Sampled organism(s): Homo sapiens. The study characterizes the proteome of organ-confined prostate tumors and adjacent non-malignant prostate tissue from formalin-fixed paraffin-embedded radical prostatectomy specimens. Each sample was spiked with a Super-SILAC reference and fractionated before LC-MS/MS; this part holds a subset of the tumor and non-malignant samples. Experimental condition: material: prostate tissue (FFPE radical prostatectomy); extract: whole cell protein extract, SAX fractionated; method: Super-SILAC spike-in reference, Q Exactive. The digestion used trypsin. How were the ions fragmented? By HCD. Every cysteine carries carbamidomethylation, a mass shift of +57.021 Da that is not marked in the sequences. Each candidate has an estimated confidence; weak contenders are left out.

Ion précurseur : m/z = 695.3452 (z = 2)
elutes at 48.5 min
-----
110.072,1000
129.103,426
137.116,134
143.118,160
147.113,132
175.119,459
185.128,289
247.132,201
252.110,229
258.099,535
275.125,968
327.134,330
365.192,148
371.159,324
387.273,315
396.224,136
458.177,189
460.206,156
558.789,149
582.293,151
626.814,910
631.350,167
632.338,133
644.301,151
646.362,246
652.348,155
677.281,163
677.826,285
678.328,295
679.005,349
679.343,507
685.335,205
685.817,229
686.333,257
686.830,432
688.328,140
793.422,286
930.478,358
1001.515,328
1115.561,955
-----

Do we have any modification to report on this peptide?
No reportable modification.

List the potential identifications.
HHNAHFGSDLVR
Est. probability: 99%

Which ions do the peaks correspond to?
ion	m/z
imm(H)	110.072
y1	175.119
a2	247.132
internal-HN	252.110
b2	275.125
b3-H2O	371.159
y3	387.273
b4	460.206
y11^2	626.814
p-H2O^2	686.333
p-NH3^2	686.830
y7	793.422
y8	930.478
y9	1001.515
y10	1115.561

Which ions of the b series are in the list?
b2 and b4.

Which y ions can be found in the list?
y1, y3, y7, y8, y9, y10 and y11.

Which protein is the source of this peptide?
Synaptotagmin-like protein 1 (SYTL1, Q8IYJ3), residues 92 to 103.

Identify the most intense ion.
m/z 110.072 is labelled imm(H), which refers to the immonium ion of histidine.